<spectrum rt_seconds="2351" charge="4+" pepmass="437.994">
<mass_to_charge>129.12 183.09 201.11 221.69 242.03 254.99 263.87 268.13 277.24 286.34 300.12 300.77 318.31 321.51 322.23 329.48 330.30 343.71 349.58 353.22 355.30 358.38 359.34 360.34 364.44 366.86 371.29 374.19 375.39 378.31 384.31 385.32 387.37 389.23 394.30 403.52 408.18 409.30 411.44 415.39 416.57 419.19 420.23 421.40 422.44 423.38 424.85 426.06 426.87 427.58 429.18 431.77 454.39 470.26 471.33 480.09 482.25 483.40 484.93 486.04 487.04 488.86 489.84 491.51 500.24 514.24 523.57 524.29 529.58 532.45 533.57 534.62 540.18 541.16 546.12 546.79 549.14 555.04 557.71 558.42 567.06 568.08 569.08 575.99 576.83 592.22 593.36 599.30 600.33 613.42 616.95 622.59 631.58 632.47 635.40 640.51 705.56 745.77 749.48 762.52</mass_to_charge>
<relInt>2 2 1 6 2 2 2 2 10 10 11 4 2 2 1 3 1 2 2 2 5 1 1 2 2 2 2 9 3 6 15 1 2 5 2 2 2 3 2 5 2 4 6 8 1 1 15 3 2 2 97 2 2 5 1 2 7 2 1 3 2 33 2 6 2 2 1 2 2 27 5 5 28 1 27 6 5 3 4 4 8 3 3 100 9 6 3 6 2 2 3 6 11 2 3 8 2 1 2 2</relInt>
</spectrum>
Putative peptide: LKEVESSNLNFVNKK
Match confidence: 99%
Molecular formula: C77H129N21O25
Matched intensity: 41%
Backbone bonds with an ion: 6 of 14
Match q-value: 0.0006
Measured neutral mass: 1747.947 Da
Residues whose order the peaks leave open: K2-E5, N8-N10, F11-V12, N13-K15
Peak labels: [(300.12, "b5^2"), (384.31, "y10^3"), (389.23, "y3"), (488.86, "y8^2"), (532.45, "y9^2"), (540.18, "y14-H2O^3"), (546.12, "y14^3"), (575.99, "y10^2"), (599.30, "b5"), (600.33, "b5+i"), (631.58, "b11^2 or y11-H2O^2"), (635.40, "y5")]

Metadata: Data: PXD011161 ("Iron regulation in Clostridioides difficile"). Origin (species): Clostridioides difficile 050-P50-2011. Recorded for this sample: material: cells (cytoplasmic proteome); genotype: wild type; treatment: low iron; dose: 0.2 µM iron; time: exponential growth phase; medium: Clostridium difficile minimal medium (CDMM). Digestion protease: trypsin. For these measurements the instrument was LTQ Orbitrap Elite and fragmentation was done by CID. Fragments were measured at unit resolution, so match them within 0.5 m/z.